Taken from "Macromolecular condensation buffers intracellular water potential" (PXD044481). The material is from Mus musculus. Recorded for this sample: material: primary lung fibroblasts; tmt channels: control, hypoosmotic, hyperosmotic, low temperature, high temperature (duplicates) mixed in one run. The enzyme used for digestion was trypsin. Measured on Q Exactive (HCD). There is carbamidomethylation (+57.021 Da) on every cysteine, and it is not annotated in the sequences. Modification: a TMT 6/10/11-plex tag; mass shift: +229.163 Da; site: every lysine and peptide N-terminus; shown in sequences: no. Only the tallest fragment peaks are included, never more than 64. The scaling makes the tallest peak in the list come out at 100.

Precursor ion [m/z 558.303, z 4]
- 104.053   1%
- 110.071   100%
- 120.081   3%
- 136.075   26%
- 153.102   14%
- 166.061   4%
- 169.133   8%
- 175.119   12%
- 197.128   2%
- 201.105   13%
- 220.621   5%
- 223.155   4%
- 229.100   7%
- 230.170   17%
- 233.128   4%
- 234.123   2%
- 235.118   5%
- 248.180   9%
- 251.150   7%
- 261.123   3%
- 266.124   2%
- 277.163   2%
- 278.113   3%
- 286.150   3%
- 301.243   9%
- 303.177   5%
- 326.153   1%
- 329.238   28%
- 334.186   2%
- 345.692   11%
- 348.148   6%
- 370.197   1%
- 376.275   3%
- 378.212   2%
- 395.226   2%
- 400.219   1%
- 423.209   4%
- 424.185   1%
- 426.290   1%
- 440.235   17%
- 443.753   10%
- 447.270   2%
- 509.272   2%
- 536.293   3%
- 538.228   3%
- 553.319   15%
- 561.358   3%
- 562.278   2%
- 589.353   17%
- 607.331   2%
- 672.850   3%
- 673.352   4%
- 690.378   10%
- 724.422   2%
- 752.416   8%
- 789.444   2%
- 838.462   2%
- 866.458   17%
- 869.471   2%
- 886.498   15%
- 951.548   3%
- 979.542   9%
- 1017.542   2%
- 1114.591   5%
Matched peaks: [(175.12, "y1 +R"), (303.18, "y2 +Q"), (440.24, "y3 +H"), (220.62, "y3(2+)"), (553.32, "y4 +L"), (277.16, "y4(2+)"), (690.38, "y5 +H"), (345.69, "y5(2+)"), (789.44, "y6 +V"), (395.23, "y6(2+)"), (886.50, "y7 +P"), (443.75, "y7(2+)"), (1017.54, "y8 +M"), (509.27, "y8(2+)"), (1114.59, "y9 +P"), (329.24, "b1 +V"), (426.29, "b2 +P"), (589.35, "b3 +Y"), (752.42, "b4 +Y"), (866.46, "b5 +N"), (979.54, "b6 +I"), (607.33, "b8(2+) +HP"), (672.85, "b9(2+) +M"), (286.15, "y2-17"), (423.21, "y3-17"), (536.29, "y4-17"), (673.35, "y5-17"), (869.47, "y7-17"), (301.24, "a1"), (561.36, "a3"), (724.42, "a4"), (838.46, "a5"), (951.55, "a6"), (169.13, "int(PV-28)"), (197.13, "int(PV)"), (201.11, "int(PM-28)"), (223.16, "int(IH-28)"), (229.10, "int(PM)"), (233.13, "int(PY-28)"), (235.12, "int(HP)"), (251.15, "int(IH)"), (261.12, "int(PY)"), (266.12, "int(HQ)"), (278.11, "int(YN)"), (326.15, "int(PMP)"), (334.19, "int(PVH)"), (424.19, "int(PYY)"), (447.27, "int(PVHL)"), (538.23, "int(PYYN)"), (562.28, "int(PMPVH)"), (104.05, "imm M"), (110.07, "imm H"), (136.08, "imm Y"), (230.17, "whole tag")]
Best match: VPYYNIHPMPVHLHQR, probability 99%
Molecular formula: C101[13C]4H157N28[15N]O23S | Matched intensity: 91% | Cleavages seen: 15 of 15 | Protein: GDH/6PGL endoplasmic bifunctional protein (H6pd, Q8CFX1) | Protein's organism: Mus musculus | Precursor neutral mass: 2229.183 Da | Residues whose order the peaks leave open: none